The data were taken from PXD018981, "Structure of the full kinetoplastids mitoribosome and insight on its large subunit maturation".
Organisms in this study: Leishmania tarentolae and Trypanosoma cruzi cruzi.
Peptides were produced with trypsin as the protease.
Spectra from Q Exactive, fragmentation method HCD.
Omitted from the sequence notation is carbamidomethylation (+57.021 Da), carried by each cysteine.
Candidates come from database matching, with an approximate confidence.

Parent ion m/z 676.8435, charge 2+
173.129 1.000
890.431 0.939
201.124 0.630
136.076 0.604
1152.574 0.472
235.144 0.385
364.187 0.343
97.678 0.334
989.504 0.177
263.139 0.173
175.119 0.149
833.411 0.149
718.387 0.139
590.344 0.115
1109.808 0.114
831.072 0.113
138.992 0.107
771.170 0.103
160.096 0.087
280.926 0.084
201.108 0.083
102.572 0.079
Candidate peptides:
1) TVYVGDEAQSKR	secure, 99%
Formula: C57H93N17O21
Monoisotopic mass: 1351.6732 Da
Precursor error: -0.6 ppm
Explained intensity: 81%
Cleavages seen: 6 of 11
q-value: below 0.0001
Organism: Leishmania tarentolae
Measured neutral mass: 1351.672 Da
Residues the ladder does not order: T1-V2, E7-K11
Annotated peaks:
* 173.129 = a2
* 890.431 = y8
* 201.124 = b2
* 136.076 = Y immonium
* 1152.574 = y10
* 235.144 = int. VY-28
* 364.187 = b3
* 989.504 = y9
* 263.139 = int. VY
* 175.119 = y1
* 833.411 = y7
* 718.387 = y6